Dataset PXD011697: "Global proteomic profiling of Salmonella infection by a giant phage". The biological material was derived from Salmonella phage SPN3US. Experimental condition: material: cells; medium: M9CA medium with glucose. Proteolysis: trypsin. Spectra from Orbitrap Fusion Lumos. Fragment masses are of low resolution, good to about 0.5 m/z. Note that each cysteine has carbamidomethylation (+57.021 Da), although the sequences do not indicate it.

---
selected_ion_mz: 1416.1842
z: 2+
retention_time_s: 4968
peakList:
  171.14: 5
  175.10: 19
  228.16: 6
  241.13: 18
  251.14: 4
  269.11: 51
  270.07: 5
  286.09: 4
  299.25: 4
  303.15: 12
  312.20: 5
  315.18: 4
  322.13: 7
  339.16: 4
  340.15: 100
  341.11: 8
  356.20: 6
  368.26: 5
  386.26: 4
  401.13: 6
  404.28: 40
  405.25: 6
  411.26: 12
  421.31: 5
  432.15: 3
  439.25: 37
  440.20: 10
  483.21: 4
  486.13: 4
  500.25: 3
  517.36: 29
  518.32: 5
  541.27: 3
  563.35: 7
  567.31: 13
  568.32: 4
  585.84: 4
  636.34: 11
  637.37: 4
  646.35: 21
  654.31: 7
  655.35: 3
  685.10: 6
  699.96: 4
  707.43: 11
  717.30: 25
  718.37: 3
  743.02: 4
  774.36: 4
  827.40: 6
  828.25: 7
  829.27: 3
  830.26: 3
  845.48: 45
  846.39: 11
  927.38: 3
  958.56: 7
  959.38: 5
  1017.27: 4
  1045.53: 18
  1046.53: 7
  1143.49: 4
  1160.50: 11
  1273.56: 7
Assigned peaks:
mz,ion
175.10,y1 +R
303.15,y2 +Q
404.28,y3 +T
517.36,y4 +I
646.35,y5 +E
717.30,y6 +A
845.48,y7 +Q
958.56,y8 +I
1045.53,y9 +S
1160.50,y10 +D
1273.56,y11 +L
269.11,b2 +(+26)-EL
340.15,b3 +A
439.25,b4 +V
567.31,b5 +Q
654.31,b6 +S
286.09,y2-NH3
386.26,y3-H2O
500.25,y4-NH3
827.40,y7-H2O
1143.49,y10-NH3
251.14,b2-H2O
322.13,b3-H2O
421.31,b4-H2O
636.34,b6-H2O
707.43,b7-H2O
241.13,a2
312.20,a3
411.26,a4
405.25,y3 13C
440.20,b4 13C
518.32,y4 13C
568.32,b5 13C
655.35,b6 13C
718.37,y6 13C
846.39,y7 13C
959.38,y8 13C
1046.53,y9 13C
Interpretation: (+26)-ELAVQSANSTNSQSDLDSIQAEITQR (90%)
Mods: an acetaldehyde adduct on the N-terminus | Mass error: -1.5 ppm | Matched intensity: 83% | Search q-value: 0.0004 | Precursor neutral mass: 2830.354 Da